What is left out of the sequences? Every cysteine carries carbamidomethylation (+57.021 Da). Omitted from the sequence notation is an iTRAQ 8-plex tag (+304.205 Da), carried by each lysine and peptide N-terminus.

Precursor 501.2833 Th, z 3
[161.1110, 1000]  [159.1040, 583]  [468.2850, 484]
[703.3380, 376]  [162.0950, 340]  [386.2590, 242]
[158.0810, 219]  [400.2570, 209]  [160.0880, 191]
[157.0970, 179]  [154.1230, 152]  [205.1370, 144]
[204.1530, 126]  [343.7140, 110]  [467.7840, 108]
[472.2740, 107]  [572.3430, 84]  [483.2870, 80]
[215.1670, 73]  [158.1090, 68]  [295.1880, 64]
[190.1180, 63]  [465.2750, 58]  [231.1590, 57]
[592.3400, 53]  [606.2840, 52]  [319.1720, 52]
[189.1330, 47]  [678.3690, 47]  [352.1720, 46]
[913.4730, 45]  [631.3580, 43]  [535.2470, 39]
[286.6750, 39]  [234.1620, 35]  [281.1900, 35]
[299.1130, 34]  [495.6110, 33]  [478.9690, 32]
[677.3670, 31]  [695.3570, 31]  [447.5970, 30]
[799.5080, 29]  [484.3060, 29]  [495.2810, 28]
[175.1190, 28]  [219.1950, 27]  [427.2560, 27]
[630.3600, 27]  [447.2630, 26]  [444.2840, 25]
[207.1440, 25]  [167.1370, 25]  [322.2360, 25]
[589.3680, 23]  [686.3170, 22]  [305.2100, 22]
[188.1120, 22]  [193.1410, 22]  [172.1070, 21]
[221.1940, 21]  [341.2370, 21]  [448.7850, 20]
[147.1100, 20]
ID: RQPLPATDRGS, probability 99%
Molecular formula: C56[13C]7H108N21[15N]O20 | Theoretical neutral mass: 1500.8315 Da | Precursor mass error: -2.3 ppm | Explained intensity: 25% | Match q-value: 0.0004 | Order not shown by the fragments: T7-D8, R9-S11
Peaks accounted for: y3++ 160.0880, b1++ 231.1590, b2-NH3++ 286.6750, b2++ 295.1880, cleaved tag 305.2100, y3 319.1720, b3++ 343.7140, y7++ 352.1720, b4++ 400.2570, b5++ 448.7850, b6++ 484.3060, precursor-H2O+++ 495.2810, precursor-NH3+++ 495.6110, y5 535.2470, b2-NH3 572.3430, b2 589.3680, b8++ 592.3400, y6 606.2840, y7-NH3 686.3170, y7 703.3380, b4 799.5080, y9 913.4730

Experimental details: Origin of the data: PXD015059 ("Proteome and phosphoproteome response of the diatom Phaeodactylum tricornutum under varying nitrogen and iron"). Sample from Phaeodactylum tricornutum. The sample: material: cells. The proteins underwent trypsin digestion. MS instrument: LTQ Orbitrap Velos.